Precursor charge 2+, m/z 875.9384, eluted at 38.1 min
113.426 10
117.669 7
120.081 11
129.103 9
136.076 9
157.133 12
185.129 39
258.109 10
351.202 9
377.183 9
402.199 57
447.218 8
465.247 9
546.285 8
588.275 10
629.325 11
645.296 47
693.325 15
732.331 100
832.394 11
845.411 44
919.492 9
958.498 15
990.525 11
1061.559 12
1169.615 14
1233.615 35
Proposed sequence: IAEGFGDAALIM[+15.9949]VDNAK
How sure: 99%
PTMs: oxidation on M12
Elemental formula: C76H123N19O26S
Theoretical neutral mass: 1749.8607 Da
Mass error: +0.9 ppm
Bonds covered: 8 of 16
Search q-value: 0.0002
Peaks accounted for:
120.08: Imm-F
129.10: y1-H2O
157.13: a2
185.13: b2
258.11: int AEG
447.22: y4
546.29: y5
629.33: y6-CH4SO
693.33: y6
832.39: b9
919.49: y8
990.53: y9
1061.56: y10
1169.62: y12-CH4SO
1233.62: y12

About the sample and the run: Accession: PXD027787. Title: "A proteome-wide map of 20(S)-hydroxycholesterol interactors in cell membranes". The sample was prepared from Mus musculus. Recorded for this sample: strain: NIH3T3; material: cell lysate; extract: biotinylated 20(S)-hydroxycholesterol probe pulldown. enzyme=trypsin. How were the ions fragmented? By HCD.